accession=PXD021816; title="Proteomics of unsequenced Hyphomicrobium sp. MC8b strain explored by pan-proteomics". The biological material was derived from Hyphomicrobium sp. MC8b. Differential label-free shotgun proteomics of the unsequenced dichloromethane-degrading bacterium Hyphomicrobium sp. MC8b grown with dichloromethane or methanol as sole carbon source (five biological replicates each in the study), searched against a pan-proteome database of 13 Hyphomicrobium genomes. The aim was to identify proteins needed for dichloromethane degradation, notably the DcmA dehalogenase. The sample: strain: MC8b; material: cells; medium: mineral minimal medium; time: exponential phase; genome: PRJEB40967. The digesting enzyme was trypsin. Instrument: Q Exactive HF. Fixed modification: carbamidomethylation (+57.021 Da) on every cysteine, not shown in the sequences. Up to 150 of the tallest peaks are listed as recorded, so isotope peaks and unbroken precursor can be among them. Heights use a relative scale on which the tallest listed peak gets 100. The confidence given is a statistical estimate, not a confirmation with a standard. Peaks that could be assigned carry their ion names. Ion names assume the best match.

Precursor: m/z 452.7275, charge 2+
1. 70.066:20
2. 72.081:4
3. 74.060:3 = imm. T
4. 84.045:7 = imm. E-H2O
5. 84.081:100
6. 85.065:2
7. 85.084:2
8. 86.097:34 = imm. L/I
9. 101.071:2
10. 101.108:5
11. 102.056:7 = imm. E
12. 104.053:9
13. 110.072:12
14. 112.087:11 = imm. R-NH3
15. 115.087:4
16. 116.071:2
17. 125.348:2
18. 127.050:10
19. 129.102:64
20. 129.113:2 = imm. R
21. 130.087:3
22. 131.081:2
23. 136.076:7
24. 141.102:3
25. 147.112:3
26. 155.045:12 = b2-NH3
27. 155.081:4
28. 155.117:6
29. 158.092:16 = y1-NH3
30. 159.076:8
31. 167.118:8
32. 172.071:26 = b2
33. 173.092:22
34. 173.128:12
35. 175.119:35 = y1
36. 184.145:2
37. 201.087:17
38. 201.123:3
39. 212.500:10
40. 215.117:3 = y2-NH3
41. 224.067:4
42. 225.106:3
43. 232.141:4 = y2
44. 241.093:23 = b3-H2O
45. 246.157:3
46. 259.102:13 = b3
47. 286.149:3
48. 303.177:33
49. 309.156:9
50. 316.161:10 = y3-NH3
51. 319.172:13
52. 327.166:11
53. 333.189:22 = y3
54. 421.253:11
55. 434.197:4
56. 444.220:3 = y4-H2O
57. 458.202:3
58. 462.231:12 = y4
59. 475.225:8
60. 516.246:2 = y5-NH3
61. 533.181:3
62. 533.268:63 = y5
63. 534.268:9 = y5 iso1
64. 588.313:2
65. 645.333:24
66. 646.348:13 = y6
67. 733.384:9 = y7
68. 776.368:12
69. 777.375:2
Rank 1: GNSIAETGR 99%
PTMs: none | Precursor error: -0.6 ppm | Explained intensity: 41% | Bond coverage: 7 of 8
Looks chimeric with: KMGIGDGAR (2+), giving 246.16 = y2 | 303.18 = y3 | 475.23 = y5 | 588.31 = y6 | 645.33 = y7 | 776.37 = y8